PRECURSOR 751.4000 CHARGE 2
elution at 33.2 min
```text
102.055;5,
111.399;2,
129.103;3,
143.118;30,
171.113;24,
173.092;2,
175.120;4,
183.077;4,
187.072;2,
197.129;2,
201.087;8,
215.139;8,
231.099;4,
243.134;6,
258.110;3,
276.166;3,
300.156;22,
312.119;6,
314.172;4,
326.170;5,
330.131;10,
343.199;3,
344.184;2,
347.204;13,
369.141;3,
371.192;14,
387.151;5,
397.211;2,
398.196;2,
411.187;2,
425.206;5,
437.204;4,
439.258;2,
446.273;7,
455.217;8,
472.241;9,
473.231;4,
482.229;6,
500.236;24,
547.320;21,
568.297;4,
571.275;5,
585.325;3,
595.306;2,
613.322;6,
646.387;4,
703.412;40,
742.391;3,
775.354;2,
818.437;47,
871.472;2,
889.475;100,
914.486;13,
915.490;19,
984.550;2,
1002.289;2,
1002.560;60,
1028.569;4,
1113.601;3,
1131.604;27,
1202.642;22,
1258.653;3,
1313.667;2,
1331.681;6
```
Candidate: GIEAEIADGVTVATR
P(correct): 99%
Modifications: none | Chemical formula: C63H108N18O24 | Mass error: +4.7 ppm | Share of listed intensity explained: 84% | Bonds covered: 13 of 14 | Source protein: 3-isopropylmalate dehydrogenase (leuB, Q6LZT4) | Observed mass: 1500.785 Da | Order not fixed by the main ion series: G1-I2
Peak labels:
```text
102.055;5 = imm E,
111.399;2 = ?,
129.103;3 = ?,
143.118;30 = a2,
171.113;24 = b2,
173.092;2 = internal AT,
175.120;4 = y1,
183.077;4 = internal EA-18,
187.072;2 = internal AD,
197.129;2 = ?,
201.087;8 = internal EA,
215.139;8 = internal IE-28,
231.099;4 = ?,
243.134;6 = internal IE,
258.110;3 = ?,
276.166;3 = y2,
300.156;22 = b3,
312.119;6 = internal EAE-18,
314.172;4 = internal IEA,
326.170;5 = ?,
330.131;10 = internal EAE,
343.199;3 = a4,
344.184;2 = ?,
347.204;13 = y3,
369.141;3 = ?,
371.192;14 = b4,
387.151;5 = ?,
397.211;2 = ?,
398.196;2 = ?,
411.187;2 = ?,
425.206;5 = ?,
437.204;4 = ?,
439.258;2 = ?,
446.273;7 = y4,
455.217;8 = ?,
472.241;9 = a5,
473.231;4 = ?,
482.229;6 = b5-18,
500.236;24 = b5,
547.320;21 = y5,
568.297;4 = ?,
571.275;5 = ?,
585.325;3 = a6,
595.306;2 = b6-18,
613.322;6 = b6,
646.387;4 = y6,
703.412;40 = y7,
742.391;3 = precursor-18(2+),
775.354;2 = ?,
818.437;47 = y8,
871.472;2 = y9-18,
889.475;100 = y9,
914.486;13 = ?,
915.490;19 = ?,
984.550;2 = y10-18,
1002.289;2 = ?,
1002.560;60 = y10,
1028.569;4 = ?,
1113.601;3 = y11-18,
1131.604;27 = y11,
1202.642;22 = y12,
1258.653;3 = ?,
1313.667;2 = y13-18,
1331.681;6 = y13
```

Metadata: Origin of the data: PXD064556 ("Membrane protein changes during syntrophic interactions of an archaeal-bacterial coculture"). Species in the dataset: Nitratidesulfovibrio vulgaris str. Hildenborough and Methanococcus maripaludis S2. Sample conditions: treatment: monoculture; material: whole cells; medium: CCMA medium, anaerobic, 37 °C; time: stationary phase. The digesting enzyme was trypsin. Mass spectrometer Orbitrap Exploris 480, fragmentation HCD.